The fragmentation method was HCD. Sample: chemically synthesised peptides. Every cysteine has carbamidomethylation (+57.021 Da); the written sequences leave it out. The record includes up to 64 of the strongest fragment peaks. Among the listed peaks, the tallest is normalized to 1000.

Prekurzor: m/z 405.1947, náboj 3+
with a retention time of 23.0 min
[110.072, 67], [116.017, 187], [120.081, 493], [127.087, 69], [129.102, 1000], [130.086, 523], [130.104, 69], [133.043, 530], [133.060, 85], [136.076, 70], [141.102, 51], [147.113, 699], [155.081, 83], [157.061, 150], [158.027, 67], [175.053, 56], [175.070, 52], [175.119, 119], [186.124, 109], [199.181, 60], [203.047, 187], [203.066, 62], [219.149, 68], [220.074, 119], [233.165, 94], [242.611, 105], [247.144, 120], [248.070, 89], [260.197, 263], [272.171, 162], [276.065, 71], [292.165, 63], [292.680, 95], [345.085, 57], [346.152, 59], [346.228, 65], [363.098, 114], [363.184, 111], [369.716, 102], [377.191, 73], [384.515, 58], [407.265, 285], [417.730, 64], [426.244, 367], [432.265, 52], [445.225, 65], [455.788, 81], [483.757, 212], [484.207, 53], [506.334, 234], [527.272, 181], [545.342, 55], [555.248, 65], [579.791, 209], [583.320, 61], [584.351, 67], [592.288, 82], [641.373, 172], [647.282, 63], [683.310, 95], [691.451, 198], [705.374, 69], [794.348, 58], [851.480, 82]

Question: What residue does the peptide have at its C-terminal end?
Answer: K (lysine).

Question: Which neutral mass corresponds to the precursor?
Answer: It comes to 1212.562 Da, via (m/z − 1.00728) × 3.

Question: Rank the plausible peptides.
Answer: CSDCGKVFLK (very high)

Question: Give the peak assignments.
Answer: 120.081 = F immonium; 129.102 = y1-H2O; 130.086 = y1-NH3; 130.104 = y1-H2O isotope; 133.043 = a1; 147.113 = y1; 175.070 = SD-CO internal; 186.124 = GK internal; 203.066 = SD internal; 219.149 = VF-CO internal; 220.074 = a2; 247.144 = VF internal; 248.070 = b2; 260.197 = y2; 276.065 = DC internal; 345.085 = b3-H2O; 346.152 = CGK internal; 346.228 = y6(2+); 363.098 = b3; 407.265 = y3; 417.730 = y7-NH3(2+); 426.244 = y7(2+); 445.225 = CGKV internal; 483.757 = y8(2+); 506.334 = y4; 527.272 = y9(2+); 691.451 = y6; 851.480 = y7

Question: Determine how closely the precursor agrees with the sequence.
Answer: The theoretical value, m/z 405.1950, yields a relative error of -0.7 ppm.

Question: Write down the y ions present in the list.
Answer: y1, y2, y3, y4, y6, y7, y8 and y9.

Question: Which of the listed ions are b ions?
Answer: b2 and b3.

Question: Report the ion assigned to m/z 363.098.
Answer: The peak at m/z 363.098 comes from b3, that is, the first 3 residues (CSD), charge 1+.